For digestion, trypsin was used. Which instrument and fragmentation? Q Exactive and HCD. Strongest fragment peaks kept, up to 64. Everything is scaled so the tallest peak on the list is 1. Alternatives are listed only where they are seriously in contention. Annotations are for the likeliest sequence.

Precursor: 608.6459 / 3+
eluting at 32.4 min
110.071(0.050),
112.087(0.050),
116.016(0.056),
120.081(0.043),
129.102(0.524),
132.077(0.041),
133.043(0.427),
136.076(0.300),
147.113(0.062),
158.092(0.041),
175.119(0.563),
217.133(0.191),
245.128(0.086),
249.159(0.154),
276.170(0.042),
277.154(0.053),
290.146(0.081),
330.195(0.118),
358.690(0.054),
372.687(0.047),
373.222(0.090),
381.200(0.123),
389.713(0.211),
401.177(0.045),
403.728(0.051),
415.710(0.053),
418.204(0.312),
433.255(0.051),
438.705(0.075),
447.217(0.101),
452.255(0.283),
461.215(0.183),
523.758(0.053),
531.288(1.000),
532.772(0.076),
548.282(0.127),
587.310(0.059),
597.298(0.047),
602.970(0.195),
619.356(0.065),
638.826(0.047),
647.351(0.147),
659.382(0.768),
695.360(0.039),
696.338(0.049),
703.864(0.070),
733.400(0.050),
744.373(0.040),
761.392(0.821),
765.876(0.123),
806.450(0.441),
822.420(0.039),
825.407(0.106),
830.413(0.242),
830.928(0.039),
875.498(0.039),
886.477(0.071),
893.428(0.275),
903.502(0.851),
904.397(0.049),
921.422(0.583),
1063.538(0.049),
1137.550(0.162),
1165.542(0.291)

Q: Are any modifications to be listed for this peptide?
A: Yes; carbamidomethylation on C7.

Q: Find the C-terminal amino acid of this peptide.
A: R (arginine).

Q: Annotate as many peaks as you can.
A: immonium R-NH3 (112.09), immonium F (120.08), immonium C(cam) (133.04), immonium Y (136.08), y_1-NH3 (158.09), y_1 (175.12), b_3²⁺ (217.13), int(PF) (245.13), a_2 (249.16), int(FK) (276.17), b_2 (277.15), y_2 (290.15), y_5²⁺ (330.20), b_6-NH3²⁺ (372.69), int(PFK) (373.22), b_6²⁺ (381.20), y_3-NH3 (401.18), y_6²⁺ (403.73), y_3 (418.20), b_3 (433.26), y_7²⁺ (452.26), b_7²⁺ (461.22), y_8-NH3²⁺ (523.76), y_4 (531.29), b_4 (548.28), precursor-NH3³⁺ (602.97), a_5 (619.36), y_10²⁺ (638.83), b_5 (647.35), y_5 (659.38), y_11²⁺ (696.34), b_11²⁺ (703.86), a_6 (733.40), b_6-NH3 (744.37), b_6 (761.39), y_12-NH3²⁺ (765.88), y_6 (806.45), y_13-NH3²⁺ (822.42), b_13²⁺ (825.41), y_13²⁺ (830.93), y_7-NH3 (886.48), a_7 (893.43), y_7 (903.50), b_7-NH3 (904.40), b_7 (921.42), y_8 (1063.54), a_9 (1137.55), b_9 (1165.54)

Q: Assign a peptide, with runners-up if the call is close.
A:
* YLRDVNC[+57.0215]PFKIQDR (99%)

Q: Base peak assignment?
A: What appears at m/z 531.288 is y_4, namely the last 4 residues (IQDR), charge 1+.

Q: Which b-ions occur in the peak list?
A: b2, b3, b4, b5, b6, b7, b9, b11 and b13.